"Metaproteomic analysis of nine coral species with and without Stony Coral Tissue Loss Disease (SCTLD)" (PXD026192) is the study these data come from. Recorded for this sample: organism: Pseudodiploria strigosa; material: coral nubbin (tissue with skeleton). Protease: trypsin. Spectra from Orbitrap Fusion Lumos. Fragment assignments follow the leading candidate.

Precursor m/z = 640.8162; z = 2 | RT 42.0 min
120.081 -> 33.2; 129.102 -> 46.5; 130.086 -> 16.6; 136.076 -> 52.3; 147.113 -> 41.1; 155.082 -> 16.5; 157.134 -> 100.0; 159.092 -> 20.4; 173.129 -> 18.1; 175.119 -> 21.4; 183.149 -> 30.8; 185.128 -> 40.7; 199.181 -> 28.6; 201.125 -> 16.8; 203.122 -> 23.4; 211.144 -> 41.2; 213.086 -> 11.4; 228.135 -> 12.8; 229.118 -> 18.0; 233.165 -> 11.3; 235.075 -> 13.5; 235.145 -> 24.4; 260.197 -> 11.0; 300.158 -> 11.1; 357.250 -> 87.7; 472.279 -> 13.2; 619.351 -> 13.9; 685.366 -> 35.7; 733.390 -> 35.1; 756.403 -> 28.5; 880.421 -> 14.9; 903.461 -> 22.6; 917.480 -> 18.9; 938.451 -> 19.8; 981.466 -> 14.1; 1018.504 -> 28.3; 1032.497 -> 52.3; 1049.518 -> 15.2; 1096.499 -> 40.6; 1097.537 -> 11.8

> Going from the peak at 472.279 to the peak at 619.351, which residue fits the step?
Observed difference: 147.072. Matching residue: phenylalanine (F). Residue mass: 147.068.

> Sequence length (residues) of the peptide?
Length: 11 residues.

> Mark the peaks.
- imm. F, 120.081
- y1-18, 129.102
- y1-17, 130.086
- y1, 147.113
- a2, 157.134
- int(PI-28), 183.149
- b2, 185.128
- int(LD-28), 201.125
- int(PI), 211.144
- int(DP), 213.086
- int(LD), 229.118
- y2, 260.197
- b3, 300.158
- y3, 357.250
- y4, 472.279
- y5, 619.351
- y6, 733.390
- y7, 880.421
- y8-64, 917.480
- y8, 981.466
- y9-64, 1032.497
- y9, 1096.499

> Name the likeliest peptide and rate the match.
ALDTM(+15.99)NFDPIK (high)

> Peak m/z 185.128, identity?
The annotation at m/z 185.128 is b2, which stands for the first 2 residues (AL), charge 1+.